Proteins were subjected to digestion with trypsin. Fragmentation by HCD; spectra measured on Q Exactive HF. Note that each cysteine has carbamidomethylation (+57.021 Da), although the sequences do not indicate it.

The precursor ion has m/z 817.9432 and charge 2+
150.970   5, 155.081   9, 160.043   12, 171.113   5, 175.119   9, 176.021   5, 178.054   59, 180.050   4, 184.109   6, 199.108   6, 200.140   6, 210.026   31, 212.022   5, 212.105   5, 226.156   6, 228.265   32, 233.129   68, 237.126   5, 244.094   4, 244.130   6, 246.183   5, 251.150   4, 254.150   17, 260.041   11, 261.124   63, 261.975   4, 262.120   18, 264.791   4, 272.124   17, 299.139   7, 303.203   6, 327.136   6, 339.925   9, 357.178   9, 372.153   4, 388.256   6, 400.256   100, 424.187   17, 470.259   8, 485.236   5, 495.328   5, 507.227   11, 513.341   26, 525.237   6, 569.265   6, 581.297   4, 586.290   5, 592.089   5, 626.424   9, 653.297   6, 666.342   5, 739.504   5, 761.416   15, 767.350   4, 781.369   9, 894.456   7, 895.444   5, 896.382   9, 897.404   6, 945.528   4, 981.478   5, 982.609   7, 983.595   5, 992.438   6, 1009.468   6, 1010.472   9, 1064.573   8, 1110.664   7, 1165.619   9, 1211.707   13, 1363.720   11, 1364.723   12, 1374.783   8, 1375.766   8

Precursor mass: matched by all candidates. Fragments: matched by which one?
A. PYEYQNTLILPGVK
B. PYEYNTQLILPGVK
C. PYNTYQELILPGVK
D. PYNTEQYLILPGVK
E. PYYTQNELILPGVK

PYYTQNELILPGVK, option E. b and y ions matched in the spectrum: 10 for A, 10 for B, 11 for C, 10 for D and 17 for E.

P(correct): 99%
Annotation:
mz,ion
155.081,internal PG
233.129,a2
244.094,internal NE
246.183,y2
254.150,internal PGV
261.124,b2
299.139,internal YY-28
303.203,y3
327.136,internal YY
357.178,internal NEL
372.153,internal QNE
400.256,y4
424.187,b3
485.236,internal QNEL
507.227,b4-18
513.341,y5
525.237,b4
626.424,y6
653.297,b5
739.504,y7
767.350,b6
896.382,b7
981.478,a8
982.609,y9
992.438,b8-17
1009.468,b8
1110.664,y10
1211.707,y11
1374.783,y12